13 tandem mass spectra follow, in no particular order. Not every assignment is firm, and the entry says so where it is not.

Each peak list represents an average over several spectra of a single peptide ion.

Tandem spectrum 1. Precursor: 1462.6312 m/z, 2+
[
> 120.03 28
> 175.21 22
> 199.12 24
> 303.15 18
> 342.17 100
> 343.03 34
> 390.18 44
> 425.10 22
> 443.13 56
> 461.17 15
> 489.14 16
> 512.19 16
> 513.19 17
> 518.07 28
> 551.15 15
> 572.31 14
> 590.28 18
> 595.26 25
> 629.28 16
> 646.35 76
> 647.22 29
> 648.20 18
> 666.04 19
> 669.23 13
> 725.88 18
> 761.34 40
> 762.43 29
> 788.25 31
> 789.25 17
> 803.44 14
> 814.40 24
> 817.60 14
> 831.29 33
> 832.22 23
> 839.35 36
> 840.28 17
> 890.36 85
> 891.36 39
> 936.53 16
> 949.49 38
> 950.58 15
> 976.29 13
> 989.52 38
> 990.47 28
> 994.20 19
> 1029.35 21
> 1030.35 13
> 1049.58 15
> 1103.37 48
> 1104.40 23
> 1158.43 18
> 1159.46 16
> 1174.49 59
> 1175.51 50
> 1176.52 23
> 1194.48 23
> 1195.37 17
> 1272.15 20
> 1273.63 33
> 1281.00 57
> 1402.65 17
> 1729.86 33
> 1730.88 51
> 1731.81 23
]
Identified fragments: 175.21 is y1 +R, 303.15 is y2 +Q, 390.18 is y3 +S, 646.35 is y5 +QQ, 761.34 is y6 +D, 890.36 is y7 +E, 989.52 is y8 +V, 817.60 is y14²⁺, 1730.88 is y15 +P, 1281.00 is y23²⁺, 461.17 is b4, 590.28 is b5 +E, 1194.48 is b11, 629.28 is y5-NH3, 1158.43 is y10-NH3, 1272.15 is y23-H2O²⁺, 199.12 is b2-H2O, 443.13 is b4-H2O, 572.31 is b5-H2O, 788.25 is b7-H2O, 976.29 is b9-H2O, 120.03 is imm(F), 647.22 is y5 13C, 789.25 is b7-H2O 13C, 891.36 is y7 13C, 990.47 is y8 13C, 1159.46 is y10-NH3 13C, 1195.37 is b11 13C, 1731.81 is y15 13C
Proposed sequence: ESFPEDTSTAEPTEEVAN(+0.98)VEDQQSQR (probable, 90%); alternatively ESFPEDTSTAEPTEEVANVEDQ(+0.98)QSQR (outside chance, 5%)

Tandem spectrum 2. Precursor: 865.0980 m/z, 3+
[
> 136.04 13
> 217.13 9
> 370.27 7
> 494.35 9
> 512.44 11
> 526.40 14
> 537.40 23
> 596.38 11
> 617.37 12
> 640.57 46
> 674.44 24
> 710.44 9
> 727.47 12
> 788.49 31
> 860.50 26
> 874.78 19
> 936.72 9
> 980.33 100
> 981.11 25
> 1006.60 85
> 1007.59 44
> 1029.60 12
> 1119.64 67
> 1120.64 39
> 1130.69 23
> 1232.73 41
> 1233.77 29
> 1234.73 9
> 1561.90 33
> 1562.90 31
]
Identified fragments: 537.40 is y5, 674.44 is y6 +H, 788.49 is y7 +N, 1006.60 is y9 +FA, 1232.73 is y11 +LL, 1561.90 is y14 +SEL, 874.78 is y16²⁺ +SV, 980.33 is y18²⁺ +PN, 617.37 is b7-H2O, 1119.64 is y10 or b12, 1007.59 is y9 13C, 1233.77 is y11 13C, 1562.90 is y14 13C
Proposed sequence: ASSAGFNPNSVSELLLFANHFGASR (probable, 90%)

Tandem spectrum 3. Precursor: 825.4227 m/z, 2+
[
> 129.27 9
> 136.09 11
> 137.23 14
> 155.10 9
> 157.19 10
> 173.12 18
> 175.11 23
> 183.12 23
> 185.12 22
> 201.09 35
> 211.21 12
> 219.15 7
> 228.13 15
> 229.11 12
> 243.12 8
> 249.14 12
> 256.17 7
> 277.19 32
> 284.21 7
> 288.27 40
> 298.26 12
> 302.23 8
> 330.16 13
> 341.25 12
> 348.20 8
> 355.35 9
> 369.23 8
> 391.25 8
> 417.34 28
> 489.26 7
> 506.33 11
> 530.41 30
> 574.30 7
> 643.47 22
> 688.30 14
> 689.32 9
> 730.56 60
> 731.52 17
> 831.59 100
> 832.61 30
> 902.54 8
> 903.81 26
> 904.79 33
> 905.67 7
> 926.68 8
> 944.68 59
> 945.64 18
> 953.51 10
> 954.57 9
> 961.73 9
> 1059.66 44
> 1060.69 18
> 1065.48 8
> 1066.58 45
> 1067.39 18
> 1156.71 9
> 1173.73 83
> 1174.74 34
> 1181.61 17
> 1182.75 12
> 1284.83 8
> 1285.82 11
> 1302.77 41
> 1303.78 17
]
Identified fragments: 175.11 is y1 +R, 288.27 is y2 +L, 417.34 is y3 +E, 530.41 is y4 +L, 643.47 is y5 +L, 730.56 is y6 +S, 831.59 is y7 +T, 944.68 is y8 +L, 1059.66 is y9 +D, 1173.73 is y10 +N, 1302.77 is y11 +E, 201.09 is b2 +EA, 348.20 is b3 +F, 157.19 is y1-H2O, 926.68 is y8-H2O, 1156.71 is y10-NH3, 1284.83 is y11-H2O, 1285.82 is y11-NH3, 183.12 is b2-H2O, 330.16 is b3-H2O, 574.30 is b5-NH3, 688.30 is b6-H2O, 902.54 is b8-H2O, 173.12 is a2, 731.52 is y6 13C, 832.61 is y7 13C, 945.64 is y8 13C, 1060.69 is y9 13C, 1174.74 is y10 13C, 1303.78 is y11 13C
Proposed sequence: EAFENDLTSLLELR (secure, 99%)

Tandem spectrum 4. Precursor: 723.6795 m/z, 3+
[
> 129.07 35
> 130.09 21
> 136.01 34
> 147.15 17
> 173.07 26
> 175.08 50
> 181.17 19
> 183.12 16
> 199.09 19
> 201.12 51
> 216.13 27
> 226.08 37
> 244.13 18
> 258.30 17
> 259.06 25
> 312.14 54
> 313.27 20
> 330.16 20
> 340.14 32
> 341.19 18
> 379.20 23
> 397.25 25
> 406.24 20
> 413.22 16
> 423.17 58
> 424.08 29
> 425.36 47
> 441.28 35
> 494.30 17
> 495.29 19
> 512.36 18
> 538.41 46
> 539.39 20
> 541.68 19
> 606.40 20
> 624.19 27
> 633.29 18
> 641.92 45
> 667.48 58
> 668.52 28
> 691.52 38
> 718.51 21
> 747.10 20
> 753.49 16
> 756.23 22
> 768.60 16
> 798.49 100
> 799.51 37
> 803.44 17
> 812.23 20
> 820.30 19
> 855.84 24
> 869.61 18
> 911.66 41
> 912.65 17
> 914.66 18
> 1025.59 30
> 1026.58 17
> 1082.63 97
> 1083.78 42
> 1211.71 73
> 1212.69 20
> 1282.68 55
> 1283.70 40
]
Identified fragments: 175.08 is y1 +R, 312.14 is y2 +H, 425.36 is y3 +I, 538.41 is y4 +L, 667.48 is y5 +E, 798.49 is y6 +M, 911.66 is y7 +L, 1025.59 is y8 +N, 1082.63 is y9 +G, 1211.71 is y10 +E, 606.40 is y10²⁺, 1282.68 is y11 +A, 641.92 is y11²⁺, 691.52 is y12²⁺ +V, 756.23 is y13²⁺ +E, 855.84 is y15²⁺ +AE, 244.13 is b2 +EN, 747.10 is y13-H2O²⁺, 340.14 is b3-H2O, 512.36 is b5-H2O, 216.13 is a2, 330.16 is a3, 539.39 is y4 13C, 668.52 is y5 13C, 799.51 is y6 13C, 912.65 is y7 13C, 1026.58 is y8 13C, 1083.78 is y9 13C, 1212.69 is y10 13C, 1283.70 is y11 13C
Proposed sequence: ENNTAEEVAEGNLMELIHR (secure, 99%)

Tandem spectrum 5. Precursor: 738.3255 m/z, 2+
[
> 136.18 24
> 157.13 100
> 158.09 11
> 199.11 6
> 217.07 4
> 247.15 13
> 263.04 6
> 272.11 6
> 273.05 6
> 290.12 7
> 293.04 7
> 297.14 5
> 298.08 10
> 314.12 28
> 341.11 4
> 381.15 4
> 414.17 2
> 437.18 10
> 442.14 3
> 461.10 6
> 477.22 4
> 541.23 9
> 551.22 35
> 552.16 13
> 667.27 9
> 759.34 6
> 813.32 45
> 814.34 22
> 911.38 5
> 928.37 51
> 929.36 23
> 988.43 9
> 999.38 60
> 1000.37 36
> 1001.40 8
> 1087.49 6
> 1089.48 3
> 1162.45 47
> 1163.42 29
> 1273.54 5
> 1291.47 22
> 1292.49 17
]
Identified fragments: 290.12 is y2 +DR, 437.18 is y3 +F, 551.22 is y4 +N, 813.32 is y6 +FD, 928.37 is y7 +D, 999.38 is y8 +A, 1162.45 is y9 +Y, 1291.47 is y10 +E, 314.12 is b3 +ALE, 477.22 is b4 +Y, 272.11 is y2-H2O, 911.38 is y7-NH3, 297.14 is b3-NH3, 157.13 is a2, 136.18 is imm(Y), 552.16 is y4 13C, 814.34 is y6 13C, 929.36 is y7 13C, 1000.37 is y8 13C, 1163.42 is y9 13C, 1292.49 is y10 13C
Proposed sequence: ALEYADFDNFDR (secure, 99%)

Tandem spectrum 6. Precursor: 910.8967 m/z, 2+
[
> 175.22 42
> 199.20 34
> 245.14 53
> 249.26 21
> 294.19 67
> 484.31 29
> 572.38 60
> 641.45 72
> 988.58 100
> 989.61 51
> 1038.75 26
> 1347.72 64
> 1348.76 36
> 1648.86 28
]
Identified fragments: 294.19 is y2 +FK, 641.45 is y5 +LYA, 988.58 is y8 +FAE, 1347.72 is y11 +DDE, 1648.86 is y14 +GDE, 989.61 is y8 13C, 1348.76 is y11 13C
Proposed sequence: ATGDEDDEFAELYAFK (probable, 90%)

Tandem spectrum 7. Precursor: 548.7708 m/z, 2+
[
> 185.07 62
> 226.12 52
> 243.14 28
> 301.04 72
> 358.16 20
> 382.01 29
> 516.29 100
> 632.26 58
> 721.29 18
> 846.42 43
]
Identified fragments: 226.12 is y2-H2O
Proposed sequence: DALTM(+15.99)SFAPK (uncertain, 60%)

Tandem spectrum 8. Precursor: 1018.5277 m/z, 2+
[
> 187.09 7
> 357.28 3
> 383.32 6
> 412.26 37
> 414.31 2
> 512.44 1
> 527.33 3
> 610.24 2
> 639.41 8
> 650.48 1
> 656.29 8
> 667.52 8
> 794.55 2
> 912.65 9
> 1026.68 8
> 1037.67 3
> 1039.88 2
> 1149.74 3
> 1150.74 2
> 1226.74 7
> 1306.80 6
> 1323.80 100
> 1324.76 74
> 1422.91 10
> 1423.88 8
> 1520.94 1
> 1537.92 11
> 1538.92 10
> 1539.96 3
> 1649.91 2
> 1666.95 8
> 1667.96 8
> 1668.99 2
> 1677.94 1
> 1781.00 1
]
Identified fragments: 667.52 is y5, 1026.68 is y8 +DLM, 1226.74 is y10 +SL, 1323.80 is y11 +P, 1422.91 is y12 +V, 1537.92 is y13 +D, 1666.95 is y14 +E, 383.32 is y3-H2O, 512.44 is y4-H2O, 650.48 is y5-NH3, 1306.80 is y11-NH3, 1520.94 is y13-NH3, 1649.91 is y14-NH3, 1324.76 is y11 13C, 1423.88 is y12 13C, 1538.92 is y13 13C, 1667.96 is y14 13C
Proposed sequence: AANLEDVPSLDLMHELLR (probable, 90%)

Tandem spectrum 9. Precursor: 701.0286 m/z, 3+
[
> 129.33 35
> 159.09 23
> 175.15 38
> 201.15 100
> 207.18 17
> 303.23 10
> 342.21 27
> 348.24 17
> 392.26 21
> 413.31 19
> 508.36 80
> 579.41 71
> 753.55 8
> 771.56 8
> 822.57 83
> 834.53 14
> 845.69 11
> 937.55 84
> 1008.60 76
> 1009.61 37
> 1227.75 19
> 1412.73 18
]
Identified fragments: 175.15 is y1 +R, 508.36 is y4 +PHV, 579.41 is y5 +A, 822.57 is y8 +SGV, 937.55 is y9 +D, 1008.60 is y10 +A, 1412.73 is y14, 342.21 is b3 +EVL, 413.31 is b4 +A, 207.18 is b4²⁺, 201.15 is a2, 1009.61 is y10 13C
Proposed sequence: EVLAYLDAFAADSGVAPHVR (probable, 90%)

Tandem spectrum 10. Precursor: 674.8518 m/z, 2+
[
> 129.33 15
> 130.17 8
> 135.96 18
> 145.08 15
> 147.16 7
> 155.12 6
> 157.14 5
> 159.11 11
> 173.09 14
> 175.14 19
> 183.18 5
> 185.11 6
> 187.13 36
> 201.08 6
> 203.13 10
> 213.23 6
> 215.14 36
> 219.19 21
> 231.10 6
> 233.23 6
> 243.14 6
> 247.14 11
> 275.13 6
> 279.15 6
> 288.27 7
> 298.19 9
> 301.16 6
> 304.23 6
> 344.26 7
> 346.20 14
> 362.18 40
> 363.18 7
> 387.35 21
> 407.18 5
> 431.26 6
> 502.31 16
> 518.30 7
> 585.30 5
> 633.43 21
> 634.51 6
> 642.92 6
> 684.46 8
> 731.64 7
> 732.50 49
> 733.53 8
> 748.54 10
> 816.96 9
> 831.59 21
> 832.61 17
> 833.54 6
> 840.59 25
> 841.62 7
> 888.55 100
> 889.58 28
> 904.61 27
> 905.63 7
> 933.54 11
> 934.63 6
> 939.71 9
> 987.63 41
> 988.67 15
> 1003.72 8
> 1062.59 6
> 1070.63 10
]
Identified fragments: 175.14 is y1 +R, 288.27 is y2 +L, 387.35 is y3 +V, 502.31 is y4 +D, 633.43 is y5 +M, 732.50 is y6 +V, 831.59 is y7 +V, 888.55 is y8 +G, 987.63 is y9 +V, 215.14 is b2 +DV, 362.18 is b3 +M(+15.99), 518.30 is b5 +VG, 157.14 is y1-H2O, 344.26 is b3-H2O, 187.13 is a2, 363.18 is b3 13C, 634.51 is y5 13C, 733.53 is y6 13C, 889.58 is y8 13C, 988.67 is y9 13C
Proposed sequence: DVM(+15.99)VGVVMDVLR (secure, 99%)

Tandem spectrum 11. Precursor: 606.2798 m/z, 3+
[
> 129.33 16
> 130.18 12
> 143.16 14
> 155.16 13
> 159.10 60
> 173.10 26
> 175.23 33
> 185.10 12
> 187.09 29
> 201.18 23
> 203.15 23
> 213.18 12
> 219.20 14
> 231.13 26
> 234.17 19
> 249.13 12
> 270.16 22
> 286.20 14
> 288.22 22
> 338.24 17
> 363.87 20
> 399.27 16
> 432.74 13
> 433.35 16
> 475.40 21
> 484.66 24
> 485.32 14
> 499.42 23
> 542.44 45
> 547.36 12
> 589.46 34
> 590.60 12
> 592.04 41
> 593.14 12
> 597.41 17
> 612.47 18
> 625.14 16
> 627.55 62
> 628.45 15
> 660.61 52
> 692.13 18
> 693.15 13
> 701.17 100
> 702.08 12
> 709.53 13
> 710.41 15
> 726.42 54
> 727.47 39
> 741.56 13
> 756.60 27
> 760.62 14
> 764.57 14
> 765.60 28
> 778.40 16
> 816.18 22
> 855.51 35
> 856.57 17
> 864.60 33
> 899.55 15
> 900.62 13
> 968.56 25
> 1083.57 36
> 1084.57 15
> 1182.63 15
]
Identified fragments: 175.23 is y1 +R, 338.24 is y2 +Y, 475.40 is y3 +H, 589.46 is y4 +N, 726.42 is y5 +H, 363.87 is y5²⁺, 855.51 is y6 +E, 968.56 is y7 +L, 1083.57 is y8 +D, 542.44 is y8²⁺, 1182.63 is y9 +V, 592.04 is y9²⁺, 627.55 is y10²⁺ +A, 701.17 is y11²⁺ +F, 765.60 is y12²⁺ +E, 816.18 is y13²⁺ +T, 187.09 is b2 +DA, 288.22 is b3 +T, 756.60 is y12-H2O²⁺, 270.16 is b3-H2O, 399.27 is b4-H2O, 159.10 is a2, 590.60 is y4 13C, 856.57 is y6 13C, 1084.57 is y8 13C
Proposed sequence: DATEFAVDLEHNHYR (secure, 99%)

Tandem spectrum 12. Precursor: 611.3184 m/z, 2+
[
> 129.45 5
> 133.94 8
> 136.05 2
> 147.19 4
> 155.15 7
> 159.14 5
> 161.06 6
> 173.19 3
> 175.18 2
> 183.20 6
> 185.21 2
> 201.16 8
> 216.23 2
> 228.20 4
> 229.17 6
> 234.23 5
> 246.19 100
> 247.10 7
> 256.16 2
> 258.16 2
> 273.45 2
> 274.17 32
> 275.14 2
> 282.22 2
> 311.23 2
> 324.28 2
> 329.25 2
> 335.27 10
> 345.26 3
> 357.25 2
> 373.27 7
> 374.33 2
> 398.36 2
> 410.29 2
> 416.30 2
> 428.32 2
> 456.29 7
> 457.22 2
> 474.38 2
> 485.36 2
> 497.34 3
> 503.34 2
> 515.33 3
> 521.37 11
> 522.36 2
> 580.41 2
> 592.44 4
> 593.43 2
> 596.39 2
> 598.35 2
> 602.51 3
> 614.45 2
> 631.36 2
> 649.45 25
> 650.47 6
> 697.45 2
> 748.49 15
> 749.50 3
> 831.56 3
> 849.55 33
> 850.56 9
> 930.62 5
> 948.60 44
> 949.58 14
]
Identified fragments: 147.19 is y1 +K, 234.23 is y2 +S, 335.27 is y3 +T, 521.37 is y4 +W, 592.44 is y5 +A, 649.45 is y6 +G, 748.49 is y7 +V, 849.55 is y8 +T, 948.60 is y9 +V, 274.17 is b2 +C(+57.02)I, 373.27 is b3 +V, 474.38 is b4 +T, 503.34 is y4-H2O, 831.56 is y8-H2O, 930.62 is y9-H2O, 256.16 is b2-H2O, 456.29 is b4-H2O, 246.19 is a2, 345.26 is a3, 159.14 is imm(W), 374.33 is b3 13C, 457.22 is b4-H2O 13C, 522.36 is y4 13C, 593.43 is y5 13C, 650.47 is y6 13C, 749.50 is y7 13C, 850.56 is y8 13C, 949.58 is y9 13C
Proposed sequence: C(+57.02)IVTVGAWTSK (secure, 99%)

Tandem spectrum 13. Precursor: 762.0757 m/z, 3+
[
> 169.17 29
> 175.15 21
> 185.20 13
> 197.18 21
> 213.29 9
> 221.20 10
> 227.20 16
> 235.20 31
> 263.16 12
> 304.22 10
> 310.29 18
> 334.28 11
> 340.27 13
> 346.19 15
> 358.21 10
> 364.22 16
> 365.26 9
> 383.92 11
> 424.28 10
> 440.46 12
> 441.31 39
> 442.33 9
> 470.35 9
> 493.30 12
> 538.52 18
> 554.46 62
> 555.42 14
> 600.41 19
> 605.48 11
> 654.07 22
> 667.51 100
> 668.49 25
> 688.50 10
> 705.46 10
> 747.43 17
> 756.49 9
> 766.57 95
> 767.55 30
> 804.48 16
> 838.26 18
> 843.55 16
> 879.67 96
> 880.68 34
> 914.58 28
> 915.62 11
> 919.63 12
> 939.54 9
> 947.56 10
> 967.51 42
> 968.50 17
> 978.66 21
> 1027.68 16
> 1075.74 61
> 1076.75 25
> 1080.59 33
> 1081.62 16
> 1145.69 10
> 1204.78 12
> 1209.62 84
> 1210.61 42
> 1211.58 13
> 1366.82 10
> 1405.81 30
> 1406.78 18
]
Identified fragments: 175.15 is y1 +R, 304.22 is y2 +E, 441.31 is y3 +H, 221.20 is y3²⁺, 554.46 is y4 +L, 667.51 is y5 +I, 334.28 is y5²⁺, 766.57 is y6 +V, 383.92 is y6²⁺, 879.67 is y7 +L, 978.66 is y8 +V, 1075.74 is y9 +P, 538.52 is y9²⁺, 1204.78 is y10 +E, 838.26 is y14²⁺, 263.16 is b2 +DF, 364.22 is b3 +T, 747.43 is b6 +FVH, 804.48 is b7 +G, 967.51 is b8 +Y, 1080.59 is b9 +I, 1209.62 is b10 +E, 605.48 is b10²⁺, 654.07 is b11²⁺ +P, 1405.81 is b12 +V, 424.28 is y3-NH3, 346.19 is b3-H2O, 493.30 is b4-H2O, 235.20 is a2, 939.54 is a8, 756.49 is precursor-H2O³⁺, 442.33 is y3 13C, 555.42 is y4 13C, 668.49 is y5 13C, 767.55 is y6 13C, 880.68 is y7 13C, 968.50 is b8 13C, 1076.75 is y9 13C, 1081.62 is b9 13C, 1210.61 is b10 13C, 1406.78 is b12 13C
Proposed sequence: DFTFVHGYIEPVLVILHER (secure, 99%)

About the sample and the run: Biological source: Zea mays. These are HCD spectra. Low-resolution MS/MS; allow 0.5 m/z on fragment masses.